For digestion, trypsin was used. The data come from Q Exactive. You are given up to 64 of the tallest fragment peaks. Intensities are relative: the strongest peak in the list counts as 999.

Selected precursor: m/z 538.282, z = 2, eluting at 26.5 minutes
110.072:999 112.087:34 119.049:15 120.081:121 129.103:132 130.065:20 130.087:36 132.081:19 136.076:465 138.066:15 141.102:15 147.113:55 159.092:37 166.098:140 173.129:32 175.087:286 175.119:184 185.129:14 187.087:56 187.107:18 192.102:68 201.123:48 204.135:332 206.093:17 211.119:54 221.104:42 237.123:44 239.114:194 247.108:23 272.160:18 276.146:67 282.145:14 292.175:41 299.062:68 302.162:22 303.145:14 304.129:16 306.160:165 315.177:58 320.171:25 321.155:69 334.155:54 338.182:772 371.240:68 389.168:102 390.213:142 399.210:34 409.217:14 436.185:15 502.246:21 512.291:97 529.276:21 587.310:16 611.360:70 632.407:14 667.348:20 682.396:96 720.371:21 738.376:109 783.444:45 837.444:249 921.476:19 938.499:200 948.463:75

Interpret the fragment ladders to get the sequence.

Precursor at m/z 538.282 and 2+, hence neutral mass 1074.549 Da.

y ladder as read from the C-terminus, with water plus a proton (19.018) as the base:
y1 175.119: +156.101 = R
y(n) 667.348: +492.229 = residues not identified by this step
y(n) 837.444: +170.096 = a gap (could be A + V, or G + L/I, in either order)
y(n) 938.499: +101.055 = T
Delta mass, final y ion to intact peptide (MH+): 137.06 = H

b series, N-terminal residue first, counted from a proton (1.007):
b2 239.114: +238.107 = a gap (could be H + T, in either order)
b3 338.182: +99.068 = V
b4 409.217: +71.035 = A
b(n) 738.376: +329.159 = residues not identified by this step
Last b ion to whole peptide (MH+, less water): 319.17 = a gap (could be R + Y, in either order)

Given the precursor mass, the b ion at 738.376 and the y ion at 175.119 break bonds that are 163.07 apart: Y

Sequence with mass gaps: HTVA(329.159 Da)YR.

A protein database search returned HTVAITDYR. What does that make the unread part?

329.159 = ITD (calculated 329.159)
The whole peptide comes to 1074.546 Da, against 1074.549 measured.

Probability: 0.99
Interpreted peaks:
* 110.072 = Imm-H
* 112.087 = Imm-R-NH3
* 136.076 = Imm-Y
* 173.129 = int TV-CO
* 175.119 = y1+
* 185.129 = int AI
* 201.123 = int TV
* 211.119 = a2+
* 221.104 = b2-H2O+
* 239.114 = b2+
* 272.160 = int TVA
* 320.171 = b3-H2O+
* 321.155 = y2-NH3+
* 338.182 = b3+
* 409.217 = b4+
* 436.185 = y3-NH3+
* 529.276 = precursor-H2O++
* 667.348 = y5+
* 720.371 = b7-H2O+
* 738.376 = b7+
* 837.444 = y7+
* 921.476 = y8-NH3+
* 938.499 = y8+